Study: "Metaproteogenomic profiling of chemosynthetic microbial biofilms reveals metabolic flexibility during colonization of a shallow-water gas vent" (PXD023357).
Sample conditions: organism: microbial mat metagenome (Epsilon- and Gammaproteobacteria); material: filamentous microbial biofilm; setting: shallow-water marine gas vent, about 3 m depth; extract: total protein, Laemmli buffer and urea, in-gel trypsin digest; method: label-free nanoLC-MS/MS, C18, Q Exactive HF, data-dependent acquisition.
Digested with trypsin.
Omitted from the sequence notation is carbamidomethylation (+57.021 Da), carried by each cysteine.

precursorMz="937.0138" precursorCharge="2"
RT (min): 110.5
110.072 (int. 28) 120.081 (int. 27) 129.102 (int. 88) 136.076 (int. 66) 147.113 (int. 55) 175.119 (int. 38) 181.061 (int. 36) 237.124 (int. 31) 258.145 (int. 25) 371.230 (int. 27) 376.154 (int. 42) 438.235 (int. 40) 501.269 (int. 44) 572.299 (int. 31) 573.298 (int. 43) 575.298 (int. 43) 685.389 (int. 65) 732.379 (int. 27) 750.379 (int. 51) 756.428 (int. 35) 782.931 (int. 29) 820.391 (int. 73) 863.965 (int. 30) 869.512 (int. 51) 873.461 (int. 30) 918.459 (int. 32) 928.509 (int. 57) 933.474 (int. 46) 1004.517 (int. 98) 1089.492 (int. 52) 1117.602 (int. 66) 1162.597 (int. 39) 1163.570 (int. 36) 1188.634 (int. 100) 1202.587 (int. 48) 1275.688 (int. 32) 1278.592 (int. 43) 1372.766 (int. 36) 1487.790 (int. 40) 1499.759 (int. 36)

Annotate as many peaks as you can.
y(1) +K 147.113
y(4) +GAY 438.235
y(5) +H 575.298
y(8) +GTS 820.391
y(9) +I 933.474
y(10) +A 1004.517
y(11) +I 1117.602
y(12) +A 1188.634
y(14) +AL 1372.766
y(15) +D 1487.790
b(5) 501.269
b(6) +A 572.299
b(7) +L 685.389
b(8) +A 756.428
b(9) +I 869.512
b(18)²⁺ 863.965
y(1)-H2O 129.102
precursor-NH3²⁺ 928.509
int(TGV) 258.145
immonium H 110.072
immonium Y 136.076

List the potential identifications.
1. KTGVDALAIAIGTSHGAYK, probability 99%